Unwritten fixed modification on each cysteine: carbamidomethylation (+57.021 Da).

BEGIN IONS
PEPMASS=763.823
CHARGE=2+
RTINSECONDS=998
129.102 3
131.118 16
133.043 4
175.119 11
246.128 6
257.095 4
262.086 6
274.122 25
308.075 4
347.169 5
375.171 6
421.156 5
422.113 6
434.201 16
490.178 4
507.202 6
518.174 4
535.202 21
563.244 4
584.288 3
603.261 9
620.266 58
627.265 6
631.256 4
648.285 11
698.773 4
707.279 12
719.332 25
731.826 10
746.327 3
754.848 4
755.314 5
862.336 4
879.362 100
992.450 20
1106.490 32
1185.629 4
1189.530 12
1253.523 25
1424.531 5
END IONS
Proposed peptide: LCM(ox)NICVGESGDR
Match confidence: high
Mods: oxidation on M3
Calculated monoisotopic mass: 1525.6323 Da
Share of listed intensity explained: 89%
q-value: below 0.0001
Observed mass: 1525.631 Da
Marked peaks:
  133.043 immonium C(cam)
  175.119 y1
  246.128 a2
  262.086 int. M(ox)N
  274.122 b2
  308.075 int. CM(ox)
  347.169 y3
  375.171 int. M(ox)NI
  421.156 b3
  434.201 y4
  507.202 a4
  518.174 b4-17
  535.202 b4
  563.244 y5
  584.288 b5-64
  620.266 y6
  627.265 y11^2
  631.256 b5-17
  648.285 b5
  698.773 y12-17^2
  707.279 y12^2
  719.332 y7
  731.826 parent-64^2
  755.314 parent-17^2
  862.336 y8-17
  879.362 y8
  992.450 y9
  1106.490 y10
  1189.530 y11-64
  1253.523 y11

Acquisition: The sample material stems from Scophthalmus maximus. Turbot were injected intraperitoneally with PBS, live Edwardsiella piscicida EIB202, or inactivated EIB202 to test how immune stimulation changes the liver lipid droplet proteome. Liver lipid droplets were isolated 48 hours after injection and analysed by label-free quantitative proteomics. Sample details: material: liver lipid droplets; time: 48 hours post-injection; treatment: PBS injection (control). The peptides come from proteins digested with trypsin. Peptides were fragmented with HCD and the spectra were recorded on Q Exactive HF.